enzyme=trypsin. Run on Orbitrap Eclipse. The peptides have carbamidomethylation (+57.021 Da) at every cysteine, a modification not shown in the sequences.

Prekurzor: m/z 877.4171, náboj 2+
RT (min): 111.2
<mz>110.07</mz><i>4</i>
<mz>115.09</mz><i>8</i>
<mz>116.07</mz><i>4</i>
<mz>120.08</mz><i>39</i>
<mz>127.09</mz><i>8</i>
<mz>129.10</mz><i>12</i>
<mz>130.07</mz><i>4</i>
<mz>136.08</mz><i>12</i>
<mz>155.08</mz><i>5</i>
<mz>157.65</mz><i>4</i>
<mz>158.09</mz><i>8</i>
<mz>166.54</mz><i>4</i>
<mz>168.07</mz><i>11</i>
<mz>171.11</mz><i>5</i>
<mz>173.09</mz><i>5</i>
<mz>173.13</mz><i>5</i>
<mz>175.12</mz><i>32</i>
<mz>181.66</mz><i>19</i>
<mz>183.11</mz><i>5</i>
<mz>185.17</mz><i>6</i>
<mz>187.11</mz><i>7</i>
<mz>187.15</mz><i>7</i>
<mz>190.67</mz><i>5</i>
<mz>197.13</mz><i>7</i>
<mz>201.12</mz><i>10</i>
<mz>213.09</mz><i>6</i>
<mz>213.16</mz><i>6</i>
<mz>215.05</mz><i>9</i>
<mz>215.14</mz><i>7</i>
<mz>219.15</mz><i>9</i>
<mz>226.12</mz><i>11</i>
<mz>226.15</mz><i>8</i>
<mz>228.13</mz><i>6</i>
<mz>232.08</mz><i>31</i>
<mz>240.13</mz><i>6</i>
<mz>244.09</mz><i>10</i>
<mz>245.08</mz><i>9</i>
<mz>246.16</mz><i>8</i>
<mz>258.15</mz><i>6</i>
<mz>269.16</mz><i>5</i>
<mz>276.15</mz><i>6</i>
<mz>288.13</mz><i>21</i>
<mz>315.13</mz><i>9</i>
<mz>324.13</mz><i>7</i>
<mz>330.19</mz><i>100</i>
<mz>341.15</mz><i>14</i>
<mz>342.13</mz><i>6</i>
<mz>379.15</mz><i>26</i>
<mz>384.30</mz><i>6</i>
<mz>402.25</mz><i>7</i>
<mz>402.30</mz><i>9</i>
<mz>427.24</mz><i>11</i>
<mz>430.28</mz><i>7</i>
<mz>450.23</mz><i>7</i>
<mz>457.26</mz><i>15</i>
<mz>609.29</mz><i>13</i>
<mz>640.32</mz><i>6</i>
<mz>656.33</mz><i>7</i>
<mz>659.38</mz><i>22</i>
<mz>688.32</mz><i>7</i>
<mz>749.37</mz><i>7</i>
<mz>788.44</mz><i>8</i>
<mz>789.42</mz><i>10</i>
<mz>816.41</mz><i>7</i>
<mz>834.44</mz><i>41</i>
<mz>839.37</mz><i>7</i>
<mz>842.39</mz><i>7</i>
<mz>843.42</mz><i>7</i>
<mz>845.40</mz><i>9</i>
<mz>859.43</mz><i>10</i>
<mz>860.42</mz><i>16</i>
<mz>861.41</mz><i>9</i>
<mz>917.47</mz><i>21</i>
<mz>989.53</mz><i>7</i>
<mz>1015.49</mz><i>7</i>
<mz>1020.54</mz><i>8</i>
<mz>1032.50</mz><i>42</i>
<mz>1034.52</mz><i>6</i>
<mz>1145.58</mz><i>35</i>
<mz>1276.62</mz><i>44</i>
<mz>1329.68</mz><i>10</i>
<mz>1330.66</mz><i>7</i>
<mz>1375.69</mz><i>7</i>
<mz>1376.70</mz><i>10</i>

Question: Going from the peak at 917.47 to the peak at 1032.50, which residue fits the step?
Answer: It works out to 115.03, which fits aspartate (D) (residue mass 115.03).

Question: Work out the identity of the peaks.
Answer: imm. F at 120.08, y(1)-NH3 at 158.09, y(1) at 175.12, b(2) at 232.08, y(2) at 246.16, b(3) at 379.15, y(4) at 430.28, y(6) at 659.38, y(7) at 788.44, y(8) at 917.47, y(9)-NH3 at 1015.49, y(9) at 1032.50, y(10) at 1145.58, y(11) at 1276.62, y(12) at 1375.69, y(12) M+1 at 1376.70

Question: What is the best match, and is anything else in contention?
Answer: ACFVMLDEETQALAR [confident]

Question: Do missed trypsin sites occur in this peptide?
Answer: Zero missed sites.

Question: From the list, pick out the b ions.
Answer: b2 and b3.